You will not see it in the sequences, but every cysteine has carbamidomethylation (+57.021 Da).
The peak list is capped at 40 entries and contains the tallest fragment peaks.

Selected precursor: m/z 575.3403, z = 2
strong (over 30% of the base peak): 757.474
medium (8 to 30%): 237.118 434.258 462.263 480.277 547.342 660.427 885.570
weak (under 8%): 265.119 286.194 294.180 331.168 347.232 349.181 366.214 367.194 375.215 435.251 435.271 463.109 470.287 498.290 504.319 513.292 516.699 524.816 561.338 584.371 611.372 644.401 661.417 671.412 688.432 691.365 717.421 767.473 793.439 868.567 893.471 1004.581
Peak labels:
* 347.232 = y3
* 434.258 = y4
* 547.342 = y5
* 660.427 = y6
* 757.474 = y7
* 885.570 = y8
* 524.816 = y9 2+
* 265.119 = b2
* 868.567 = y8-NH3
* 237.118 = a2
* 498.290 = internal PLLSS
* 611.372 = internal PLLSSI
ID: TYKPLLSSIK (99%)
Monoisotopic mass: 1148.6805 Da | Mass error: -12.6 ppm | Explained intensity: 62% | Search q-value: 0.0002 | Observed mass: 1148.666 Da

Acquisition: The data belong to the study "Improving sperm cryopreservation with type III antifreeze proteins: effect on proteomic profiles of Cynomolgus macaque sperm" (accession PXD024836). Recorded for this sample: organism: Macaca fascicularis; material: sperm. The peptides come from proteins digested with trypsin. Which instrument? timsTOF Pro.